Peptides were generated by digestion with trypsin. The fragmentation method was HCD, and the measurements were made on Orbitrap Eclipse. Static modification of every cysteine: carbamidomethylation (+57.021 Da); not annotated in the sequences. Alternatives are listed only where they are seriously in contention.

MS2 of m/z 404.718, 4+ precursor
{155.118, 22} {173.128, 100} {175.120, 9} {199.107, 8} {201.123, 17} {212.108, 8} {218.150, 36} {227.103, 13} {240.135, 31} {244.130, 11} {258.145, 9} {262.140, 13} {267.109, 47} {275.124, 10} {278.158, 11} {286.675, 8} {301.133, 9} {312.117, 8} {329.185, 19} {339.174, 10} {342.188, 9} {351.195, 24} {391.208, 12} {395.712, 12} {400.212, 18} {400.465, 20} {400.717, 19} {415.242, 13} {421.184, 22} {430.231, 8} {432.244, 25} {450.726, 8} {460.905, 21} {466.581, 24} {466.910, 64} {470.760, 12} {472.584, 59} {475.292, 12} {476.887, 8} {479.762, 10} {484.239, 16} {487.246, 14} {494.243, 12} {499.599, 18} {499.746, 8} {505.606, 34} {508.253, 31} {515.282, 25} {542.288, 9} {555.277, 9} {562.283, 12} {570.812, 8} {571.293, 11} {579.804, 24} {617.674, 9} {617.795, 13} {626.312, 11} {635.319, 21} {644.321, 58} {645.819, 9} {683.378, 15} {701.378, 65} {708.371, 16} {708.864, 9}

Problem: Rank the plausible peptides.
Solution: TVKEEAEKPEKEAK
Confidence: secure

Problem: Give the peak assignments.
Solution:
| m/z | ion |
|---|---|
| 173.128 | a(2) |
| 199.107 | internal-PE-CO |
| 201.123 | b(2) |
| 218.150 | y(2) |
| 227.103 | internal-PE |
| 240.135 | internal-KE-H2O |
| 258.145 | internal-KE |
| 329.185 | y(3)-H2O |
| 342.188 | y(6)-H2O++ |
| 351.195 | y(6)++ |
| 400.212 | parent-H2O++++ |
| 400.465 | parent-NH3++++ |
| 400.717 | parent-NH3++++ isotope |
| 415.242 | y(7)++ |
| 466.910 | b(12)+++ |
| 470.760 | y(8)-H2O++ |
| 472.584 | y(12)+++ |
| 475.292 | y(4) |
| 479.762 | y(8)++ |
| 484.239 | internal-EKPE |
| 505.606 | y(13)+++ |
| 515.282 | y(9)++ |
| 555.277 | internal-PEKEA |
| 562.283 | b(10)-H2O++ |
| 571.293 | b(10)++ |
| 579.804 | y(10)++ |
| 635.319 | y(11)-H2O++ |
| 644.321 | y(11)++ |
| 683.378 | y(6)-H2O |
| 701.378 | y(6) |
| 708.371 | y(12)++ |

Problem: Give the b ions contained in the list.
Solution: b2, b10 and b12.

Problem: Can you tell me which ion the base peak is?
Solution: The peak at m/z 173.128 belongs to a(2), i.e. the first 2 residues (TV), charge 1+, minus CO.